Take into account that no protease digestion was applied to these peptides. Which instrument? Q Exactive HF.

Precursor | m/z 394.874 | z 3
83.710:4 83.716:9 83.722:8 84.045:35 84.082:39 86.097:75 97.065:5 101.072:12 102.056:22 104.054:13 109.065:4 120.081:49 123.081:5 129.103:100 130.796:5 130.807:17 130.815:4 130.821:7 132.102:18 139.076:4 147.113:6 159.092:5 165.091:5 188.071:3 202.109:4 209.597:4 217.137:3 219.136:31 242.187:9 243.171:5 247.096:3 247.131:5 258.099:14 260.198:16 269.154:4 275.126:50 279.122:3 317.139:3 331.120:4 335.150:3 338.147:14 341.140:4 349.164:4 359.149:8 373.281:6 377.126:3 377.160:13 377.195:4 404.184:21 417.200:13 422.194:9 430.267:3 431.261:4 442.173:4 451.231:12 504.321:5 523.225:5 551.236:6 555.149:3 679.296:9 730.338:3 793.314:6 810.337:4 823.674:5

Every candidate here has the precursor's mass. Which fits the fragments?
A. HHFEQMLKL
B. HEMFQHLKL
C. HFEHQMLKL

(A)
Compare the matched b and y ions: 9 for A, 4 for B and 7 for C.

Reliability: 99%
Interpreted peaks:
132.10 → y1
260.20 → y2
373.28 → y3
504.32 → y4
275.13 → b2
422.19 → b3
551.24 → b4
679.30 → b5
810.34 → b6
242.19 → y2-H2O
243.17 → y2-NH3
404.18 → b3-H2O
793.31 → b6-NH3
247.13 → a2
84.05 → Imm-E-H2O
84.08 → Imm-K-NH3
86.10 → Imm-L/I
101.07 → Imm-Q
102.06 → Imm-E
104.05 → Imm-M
120.08 → Imm-F